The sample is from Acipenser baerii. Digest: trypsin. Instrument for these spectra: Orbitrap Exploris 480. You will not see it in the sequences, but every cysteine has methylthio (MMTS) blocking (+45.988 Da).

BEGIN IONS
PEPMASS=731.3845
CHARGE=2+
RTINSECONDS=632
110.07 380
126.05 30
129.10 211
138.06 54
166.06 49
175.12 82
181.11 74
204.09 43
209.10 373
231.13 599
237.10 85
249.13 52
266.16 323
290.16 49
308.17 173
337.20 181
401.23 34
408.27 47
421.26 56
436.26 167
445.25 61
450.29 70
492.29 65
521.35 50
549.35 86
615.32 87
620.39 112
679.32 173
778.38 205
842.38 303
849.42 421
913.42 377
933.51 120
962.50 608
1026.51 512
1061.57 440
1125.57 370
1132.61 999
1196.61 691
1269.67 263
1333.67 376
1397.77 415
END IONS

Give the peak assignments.
175.12 [y1]; 679.32 [y6]; 842.38 [y7]; 913.42 [y8]; 1026.51 [y9]; 1125.57 [y10]; 1196.61 [y11]; 1333.67 [y12]; 266.16 [b2]; 337.20 [b3]; 436.26 [b4]; 549.35 [b5]; 620.39 [b6]; 615.32 [y6-CH4SO]; 778.38 [y7-CH4SO]; 849.42 [y8-CH4SO]; 962.50 [y9-CH4SO]; 1061.57 [y10-CH4SO]; 1132.61 [y11-CH4SO]; 1269.67 [y12-CH4SO]; 249.13 [b2-NH3]; 408.27 [a4]; 521.35 [a5]; 181.11 [internal HA-CO]; 209.10 [internal HA]; 308.17 [internal HAV]; 110.07 [immonium H]

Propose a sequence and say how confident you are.
KHAVLAYGSM[Oxidation]VNR [0.99]

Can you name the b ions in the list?
b2, b3, b4, b5 and b6.

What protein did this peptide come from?
Vitellogenin (EOD39_13742, A0A662YPA3, Acipenser ruthenus), residues 391 to 403; it is shared, with other genes numbering 3.

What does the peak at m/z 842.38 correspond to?
m/z 842.38 = y7; the last 7 residues (YGSMVNR), charge 1+.

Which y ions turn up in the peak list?
y1, y6, y7, y8, y9, y10, y11 and y12.